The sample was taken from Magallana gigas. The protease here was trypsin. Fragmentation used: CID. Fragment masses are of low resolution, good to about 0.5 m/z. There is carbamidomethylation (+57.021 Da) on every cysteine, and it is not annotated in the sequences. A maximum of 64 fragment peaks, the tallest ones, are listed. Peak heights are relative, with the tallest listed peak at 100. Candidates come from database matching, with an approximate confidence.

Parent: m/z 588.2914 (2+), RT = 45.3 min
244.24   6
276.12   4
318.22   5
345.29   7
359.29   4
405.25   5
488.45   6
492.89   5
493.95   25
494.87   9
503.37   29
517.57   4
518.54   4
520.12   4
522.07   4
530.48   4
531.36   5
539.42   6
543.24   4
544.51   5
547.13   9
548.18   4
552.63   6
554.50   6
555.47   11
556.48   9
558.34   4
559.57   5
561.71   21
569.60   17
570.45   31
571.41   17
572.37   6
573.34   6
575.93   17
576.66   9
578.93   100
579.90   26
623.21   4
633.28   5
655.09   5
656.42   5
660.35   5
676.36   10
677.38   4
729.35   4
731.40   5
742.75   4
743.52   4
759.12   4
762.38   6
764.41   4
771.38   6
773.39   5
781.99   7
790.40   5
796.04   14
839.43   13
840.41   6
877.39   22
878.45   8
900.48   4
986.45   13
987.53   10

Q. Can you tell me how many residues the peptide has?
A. Its length is 10 residues.

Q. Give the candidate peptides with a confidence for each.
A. GLKDELDEEK
Estimated probability: 0.99

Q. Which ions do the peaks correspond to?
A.
m/z 276.12: y2
m/z 405.25: y3
m/z 503.37: y8²⁺
m/z 520.12: y4
m/z 543.24: b5
m/z 578.93: prec-H2O²⁺
m/z 633.28: y5
m/z 656.42: b6
m/z 762.38: y6
m/z 771.38: b7
m/z 877.39: y7
m/z 878.45: y7+i
m/z 900.48: b8

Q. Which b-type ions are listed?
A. b5, b6, b7 and b8.

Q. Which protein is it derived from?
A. Leucine-rich repeat flightless-interacting protein 2 (A0A8W8M3P2), residues 265 to 274 (not unique: other genes encoding it, 2).

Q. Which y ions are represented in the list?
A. y2, y3, y4, y5, y6, y7 and y8.